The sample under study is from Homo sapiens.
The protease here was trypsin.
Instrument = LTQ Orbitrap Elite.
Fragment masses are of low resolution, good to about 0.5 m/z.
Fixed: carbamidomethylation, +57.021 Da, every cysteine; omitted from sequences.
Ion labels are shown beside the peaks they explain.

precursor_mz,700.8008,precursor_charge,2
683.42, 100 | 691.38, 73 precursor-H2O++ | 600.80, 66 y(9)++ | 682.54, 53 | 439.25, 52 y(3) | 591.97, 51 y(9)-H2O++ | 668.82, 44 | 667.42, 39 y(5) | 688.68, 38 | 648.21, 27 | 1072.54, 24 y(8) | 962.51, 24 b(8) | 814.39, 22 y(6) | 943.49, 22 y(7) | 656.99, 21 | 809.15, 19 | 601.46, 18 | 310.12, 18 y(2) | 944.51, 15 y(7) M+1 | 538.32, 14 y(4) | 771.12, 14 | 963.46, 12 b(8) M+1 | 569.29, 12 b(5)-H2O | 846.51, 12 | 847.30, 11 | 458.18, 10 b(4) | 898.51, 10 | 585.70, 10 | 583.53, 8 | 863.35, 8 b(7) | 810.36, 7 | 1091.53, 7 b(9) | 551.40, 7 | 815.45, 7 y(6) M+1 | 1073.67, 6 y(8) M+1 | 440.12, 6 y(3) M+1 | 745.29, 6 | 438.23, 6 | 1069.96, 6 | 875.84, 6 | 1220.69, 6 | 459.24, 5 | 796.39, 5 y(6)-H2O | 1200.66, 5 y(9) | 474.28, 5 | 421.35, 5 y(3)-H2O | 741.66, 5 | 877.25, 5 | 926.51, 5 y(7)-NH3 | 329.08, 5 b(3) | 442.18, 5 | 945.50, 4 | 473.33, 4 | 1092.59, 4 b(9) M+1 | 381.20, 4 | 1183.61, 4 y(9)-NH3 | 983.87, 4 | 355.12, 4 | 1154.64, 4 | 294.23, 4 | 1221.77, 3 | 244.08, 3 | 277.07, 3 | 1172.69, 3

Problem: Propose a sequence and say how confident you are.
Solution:
* AEQEEM(ox)EVEER(+6)	0.99

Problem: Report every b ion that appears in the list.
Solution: b3, b4, b7, b8 and b9.

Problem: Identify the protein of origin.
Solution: Phosphatidylinositol 5-phosphate 4-kinase type-2 beta (PIP4K2B, P78356), residues 291 to 301.